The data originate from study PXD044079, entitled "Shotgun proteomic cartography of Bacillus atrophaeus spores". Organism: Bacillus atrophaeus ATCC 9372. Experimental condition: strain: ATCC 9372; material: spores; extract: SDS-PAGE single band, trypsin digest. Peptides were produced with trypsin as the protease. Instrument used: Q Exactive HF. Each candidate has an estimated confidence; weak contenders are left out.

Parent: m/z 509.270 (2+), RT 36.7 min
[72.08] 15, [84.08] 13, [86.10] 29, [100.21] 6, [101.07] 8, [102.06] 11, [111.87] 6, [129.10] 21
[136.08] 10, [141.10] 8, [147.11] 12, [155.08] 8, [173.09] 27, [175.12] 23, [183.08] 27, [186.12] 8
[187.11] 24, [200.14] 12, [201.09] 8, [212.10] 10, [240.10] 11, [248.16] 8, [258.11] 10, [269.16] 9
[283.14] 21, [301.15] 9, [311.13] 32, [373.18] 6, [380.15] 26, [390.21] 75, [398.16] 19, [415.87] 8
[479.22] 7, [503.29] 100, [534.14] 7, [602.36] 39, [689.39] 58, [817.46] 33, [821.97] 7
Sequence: EAGASVIGTGR - 99%
Modified residues: none | Intensity explained: 66% | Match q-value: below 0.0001 | Protein: NADP-dependent malic enzyme (Conversion of malate into pyruvate) (BATR1942_12395, A0ABN3ZC88) | Position in protein: 298-308 | Species: Bacillus atrophaeus | Residues whose order the peaks leave open: E1-A2, G8-G10
Annotation: {"y1": 175.12, "y4": 390.21, "y5": 503.29, "y6": 602.36, "y7": 689.39, "b2": 201.09, "b3": 258.11, "b2-H2O": 183.08, "b3-H2O": 240.10, "b4-H2O": 311.13, "b5-H2O": 398.16, "a1": 102.06, "a2": 173.09, "internal SV": 187.11, "imm(V)": 72.08, "imm(L/I)": 86.10}